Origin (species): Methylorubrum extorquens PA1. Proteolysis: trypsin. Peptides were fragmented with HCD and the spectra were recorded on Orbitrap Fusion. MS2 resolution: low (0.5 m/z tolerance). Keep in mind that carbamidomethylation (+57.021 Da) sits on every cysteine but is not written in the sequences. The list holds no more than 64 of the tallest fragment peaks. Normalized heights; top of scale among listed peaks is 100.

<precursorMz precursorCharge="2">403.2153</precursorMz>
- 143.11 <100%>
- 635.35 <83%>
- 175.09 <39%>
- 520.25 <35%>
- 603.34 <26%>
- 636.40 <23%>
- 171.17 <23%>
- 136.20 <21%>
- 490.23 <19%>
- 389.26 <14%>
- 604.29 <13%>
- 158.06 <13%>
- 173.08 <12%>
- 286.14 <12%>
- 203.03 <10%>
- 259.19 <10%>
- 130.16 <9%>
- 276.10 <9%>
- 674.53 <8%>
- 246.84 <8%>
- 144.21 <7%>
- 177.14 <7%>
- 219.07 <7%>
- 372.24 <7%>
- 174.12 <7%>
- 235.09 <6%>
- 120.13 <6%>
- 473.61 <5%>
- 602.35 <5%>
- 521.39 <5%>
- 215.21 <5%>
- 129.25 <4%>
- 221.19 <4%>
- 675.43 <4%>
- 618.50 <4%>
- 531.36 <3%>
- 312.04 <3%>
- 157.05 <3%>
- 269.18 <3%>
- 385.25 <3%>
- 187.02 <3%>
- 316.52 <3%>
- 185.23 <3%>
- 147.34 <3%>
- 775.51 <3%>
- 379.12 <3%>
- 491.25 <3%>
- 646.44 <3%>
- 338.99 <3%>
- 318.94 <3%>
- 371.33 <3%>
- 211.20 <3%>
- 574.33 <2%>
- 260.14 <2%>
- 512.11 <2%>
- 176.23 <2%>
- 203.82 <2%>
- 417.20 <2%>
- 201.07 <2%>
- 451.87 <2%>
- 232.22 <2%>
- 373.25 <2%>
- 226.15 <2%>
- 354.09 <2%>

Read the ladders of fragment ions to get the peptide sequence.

The precursor at m/z 403.2153, charge 2+, has a neutral mass of 804.416 Da.

The y ions, taken from the C-terminus, build up from water plus a proton (19.018):
y1 175.09: +156.07 = R
y2 276.10: +101.01 = T
y3 389.26: +113.16 = L/I
y4 520.25: +130.99 = M
y5 635.35: +115.10 = D
The last y ion falls 170.07 short of MH+, which corresponds to possibly A + V, or G + L/I

Beginning at a proton (1.007), read the b ions from the N-terminus:
b2 171.17: +170.16 = possibly A + V, or G + L/I
b3 286.14: +114.97 = D
b4 417.20: +131.06 = M
(MH+ - H2O) less the final b ion: 370.21 = unidentified residues

From these steps alone: [170.16]DMLTR. L stands for leucine or isoleucine, which have the same mass.

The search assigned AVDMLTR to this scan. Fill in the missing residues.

170.16 = AV (calculated 170.106)
Its calculated mass is 804.416 Da, and the precursor gives 804.416.

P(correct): 0.99
Peak labels: 175.09 y(1), 276.10 y(2), 389.26 y(3), 520.25 y(4), 635.35 y(5), 171.17 b(2), 286.14 b(3), 417.20 b(4), 158.06 y(1)-NH3, 259.19 y(2)-NH3, 371.33 y(3)-H2O, 372.24 y(3)-NH3, 143.11 a(2), 603.34 a(6), 373.25 y(3)-NH3 isotope, 521.39 y(4) isotope, 636.40 y(5) isotope